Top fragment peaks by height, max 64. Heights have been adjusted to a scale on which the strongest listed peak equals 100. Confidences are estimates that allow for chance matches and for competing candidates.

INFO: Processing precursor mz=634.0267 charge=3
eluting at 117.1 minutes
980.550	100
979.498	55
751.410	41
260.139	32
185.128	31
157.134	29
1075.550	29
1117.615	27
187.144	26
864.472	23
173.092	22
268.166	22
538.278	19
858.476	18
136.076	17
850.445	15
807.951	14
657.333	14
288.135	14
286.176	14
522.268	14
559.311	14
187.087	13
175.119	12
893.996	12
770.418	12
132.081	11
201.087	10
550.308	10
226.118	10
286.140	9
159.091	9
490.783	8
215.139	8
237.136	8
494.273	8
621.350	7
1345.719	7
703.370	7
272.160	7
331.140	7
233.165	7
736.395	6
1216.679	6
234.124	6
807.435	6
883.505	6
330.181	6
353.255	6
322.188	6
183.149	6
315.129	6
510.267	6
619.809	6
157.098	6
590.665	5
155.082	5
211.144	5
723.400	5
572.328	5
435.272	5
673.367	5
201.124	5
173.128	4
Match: IATLGVEVHPLIFFTSR, probability 99%
Chemical formula: C90H142N22O23
Bonds covered: 13 of 16
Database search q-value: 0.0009
From protein: GTP-binding nuclear protein (NEMVEDRAFT_v1g170199, A7SG05)
Protein positions: 40-56
Neutral mass: 1899.058 Da
Termini: one end was not made by the enzyme
Order taken from the database: G5-V6, F14-S16
Assigned peaks:
980.550	100 (y8)
979.498	55 (none)
751.410	41 (y13^2+)
260.139	32 (none)
185.128	31 (b2)
157.134	29 (a2)
1075.550	29 (none)
1117.615	27 (y9)
187.144	26 (int(TL-CO))
864.472	23 (none)
173.092	22 (int(AT))
268.166	22 (b3-H2O)
538.278	19 (none)
858.476	18 (y15^2+)
136.076	17 (none)
850.445	15 (none)
807.951	14 (y14^2+)
657.333	14 (y5)
288.135	14 (none)
286.176	14 (b3)
522.268	14 (none)
559.311	14 (y9^2+)
187.087	13 (none)
175.119	12 (y1)
893.996	12 (y16^2+)
770.418	12 (y6)
132.081	11 (none)
201.087	10 (none)
550.308	10 (y9-H2O^2+)
226.118	10 (none)
286.140	9 (int(GVE))
159.091	9 (none)
490.783	8 (y8^2+)
215.139	8 (int(TL))
237.136	8 (int(VH))
494.273	8 (none)
621.350	7 (none)
1345.719	7 (y11)
703.370	7 (none)
272.160	7 (int(TLG))
331.140	7 (none)
233.165	7 (none)
736.395	6 (none)
1216.679	6 (y10)
234.124	6 (none)
807.435	6 (none)
883.505	6 (y7)
330.181	6 (none)
353.255	6 (none)
322.188	6 (none)
183.149	6 (int(PL-CO))
315.129	6 (none)
510.267	6 (y4)
619.809	6 (none)
157.098	6 (int(GV))
590.665	5 (none)
155.082	5 (int(AT-H2O))
211.144	5 (int(PL))
723.400	5 (none)
572.328	5 (none)
435.272	5 (none)
673.367	5 (y11^2+)
201.124	5 (none)
173.128	4 (none)

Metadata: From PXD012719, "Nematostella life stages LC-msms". The sample is from Nematostella vectensis. Digestion: trypsin. Spectra were acquired by HCD fragmentation; the instrument was Q Exactive.